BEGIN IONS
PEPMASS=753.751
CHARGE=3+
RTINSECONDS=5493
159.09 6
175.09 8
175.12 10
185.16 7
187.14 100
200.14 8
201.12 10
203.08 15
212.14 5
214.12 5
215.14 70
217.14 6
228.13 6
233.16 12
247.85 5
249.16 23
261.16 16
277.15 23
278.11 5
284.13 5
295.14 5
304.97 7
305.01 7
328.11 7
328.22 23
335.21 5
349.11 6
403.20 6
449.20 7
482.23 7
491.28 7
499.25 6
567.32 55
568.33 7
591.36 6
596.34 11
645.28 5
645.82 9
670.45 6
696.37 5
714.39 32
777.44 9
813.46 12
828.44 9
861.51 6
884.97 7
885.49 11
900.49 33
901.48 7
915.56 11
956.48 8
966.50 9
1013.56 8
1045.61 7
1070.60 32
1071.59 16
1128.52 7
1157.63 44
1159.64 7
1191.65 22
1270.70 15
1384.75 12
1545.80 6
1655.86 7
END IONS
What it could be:
1. TIIYIGDVNLSGLSVFPSHVK [0.99]
Calculated monoisotopic mass: 2258.2311 Da
Share of listed intensity explained: 63%
Observed mass: 2258.231 Da
Order not fixed by the main ion series: T1-I2, G6-V8, P17-K21
Interpreted peaks: {"187.14": "a2", "200.14": "internal-NL-CO", "201.12": "internal-LS", "214.12": "internal-VN", "215.14": "b2", "228.13": "internal-NL", "249.16": "internal-IY-CO", "277.15": "internal-IY", "328.22": "b3", "491.28": "b4", "567.32": "y5", "696.37": "y6-H2O", "714.39": "y6", "813.46": "y7", "828.44": "y16^2", "884.97": "y17^2", "900.49": "y8", "966.50": "y18^2", "1013.56": "y9", "1070.60": "y10", "1157.63": "y11", "1270.70": "y12", "1384.75": "y13", "1655.86": "y16"}

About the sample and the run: Proteins were digested with trypsin. Acquired on Q Exactive HF-X with HCD.